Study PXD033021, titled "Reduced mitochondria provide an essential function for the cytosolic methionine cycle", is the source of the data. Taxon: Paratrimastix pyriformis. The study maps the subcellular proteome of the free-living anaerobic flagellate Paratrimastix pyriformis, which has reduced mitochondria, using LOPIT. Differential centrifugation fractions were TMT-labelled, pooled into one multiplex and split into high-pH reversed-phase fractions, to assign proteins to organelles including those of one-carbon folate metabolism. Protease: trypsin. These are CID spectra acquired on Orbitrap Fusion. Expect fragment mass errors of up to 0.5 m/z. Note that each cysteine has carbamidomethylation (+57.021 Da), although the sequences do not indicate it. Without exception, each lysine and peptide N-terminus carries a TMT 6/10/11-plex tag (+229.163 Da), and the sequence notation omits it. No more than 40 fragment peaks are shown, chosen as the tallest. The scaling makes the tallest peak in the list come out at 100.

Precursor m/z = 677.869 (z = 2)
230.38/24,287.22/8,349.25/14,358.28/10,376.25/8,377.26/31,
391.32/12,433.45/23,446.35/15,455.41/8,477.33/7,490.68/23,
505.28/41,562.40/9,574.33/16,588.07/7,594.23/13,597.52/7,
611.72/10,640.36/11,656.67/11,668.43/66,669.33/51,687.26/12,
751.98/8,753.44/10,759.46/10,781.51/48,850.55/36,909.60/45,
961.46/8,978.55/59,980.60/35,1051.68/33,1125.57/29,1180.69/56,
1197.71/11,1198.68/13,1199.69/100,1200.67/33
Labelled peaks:
| m/z | ion |
|---|---|
| 287.22 | y2-NH3 |
| 349.25 | a1 |
| 358.28 | y3-NH3 |
| 377.26 | b1 |
| 446.35 | y4 |
| 477.33 | a2 |
| 505.28 | b2 |
| 574.33 | y5 |
| 640.36 | a3 |
| 668.43 | b3 |
| 781.51 | b4 |
| 850.55 | y7 |
| 909.60 | b5 |
| 961.46 | y8-NH3 |
| 978.55 | y8 |
| 980.60 | b6 |
| 1051.68 | b7 |
| 1180.69 | b8 |
Candidate sequences: {"FQYIQAAER": "high"}
Mods: only the fixed ones
Elemental formula: C59[13C]4H96N15[15N]O17
Calculated mass: 1353.7244 Da
Matched intensity: 55%
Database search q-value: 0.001